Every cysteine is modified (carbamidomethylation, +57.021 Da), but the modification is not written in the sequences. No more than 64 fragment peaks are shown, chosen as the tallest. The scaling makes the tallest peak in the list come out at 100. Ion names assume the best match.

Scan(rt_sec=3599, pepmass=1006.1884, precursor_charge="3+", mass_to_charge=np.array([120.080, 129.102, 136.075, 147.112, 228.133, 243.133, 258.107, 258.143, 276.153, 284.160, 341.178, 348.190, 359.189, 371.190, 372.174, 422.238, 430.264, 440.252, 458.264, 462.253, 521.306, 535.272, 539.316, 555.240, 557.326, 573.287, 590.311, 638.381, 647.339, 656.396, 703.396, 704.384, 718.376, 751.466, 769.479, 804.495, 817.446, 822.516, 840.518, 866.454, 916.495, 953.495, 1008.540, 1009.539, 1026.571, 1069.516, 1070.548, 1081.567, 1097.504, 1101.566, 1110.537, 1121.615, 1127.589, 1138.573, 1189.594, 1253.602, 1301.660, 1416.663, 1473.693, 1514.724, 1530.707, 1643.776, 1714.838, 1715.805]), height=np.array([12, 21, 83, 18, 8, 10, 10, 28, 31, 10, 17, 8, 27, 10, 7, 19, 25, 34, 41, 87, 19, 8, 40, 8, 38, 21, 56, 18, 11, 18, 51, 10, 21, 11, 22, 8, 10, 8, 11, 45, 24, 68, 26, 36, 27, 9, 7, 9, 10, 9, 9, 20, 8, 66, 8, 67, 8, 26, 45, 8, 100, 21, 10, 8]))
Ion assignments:
y1-H2O	129.102
immonium Y	136.075
y1	147.112
int(LGG)	228.133
int(EL)	243.133
int(AGE)	258.107
y2-H2O	258.143
y2	276.153
b3-H2O	284.160
b4-H2O	341.178
int(LYA)	348.190
b4	359.189
int(LAGE)	371.190
a5	430.264
b5-H2O	440.252
b5	458.264
y4	462.253
b6-H2O	539.316
b6	557.326
y5-NH3	573.287
y5	590.311
b7-H2O	638.381
b7	656.396
y6	703.396
b8-H2O	751.466
b8	769.479
b9-H2O	822.516
b9	840.518
y7	866.454
y8	953.495
b11	1026.571
y9	1081.567
y10	1138.573
y11	1253.602
y12	1416.663
y13	1473.693
y14	1530.707
y15	1643.776
y16	1714.838
Call: STLGVVVLAGELYALGGYDGQSYLQSVEK, 99%
Mods: none; Molecular formula: C136H214N32O45; Calculated monoisotopic mass: 3015.5441 Da; Precursor mass error: -0.2 ppm; Intensity explained: 79%; Backbone bonds with an ion: 22 of 28; Source protein: Kelch-like protein 28 (KLHL28, Q9NXS3); Position in protein: 377-405; Taxon: Homo sapiens; Order not shown by the fragments: S1-G4, G10-E11, L12-Y13, S26-V27

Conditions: organism=Homo sapiens. Enzyme: trypsin. How were the ions fragmented? By HCD.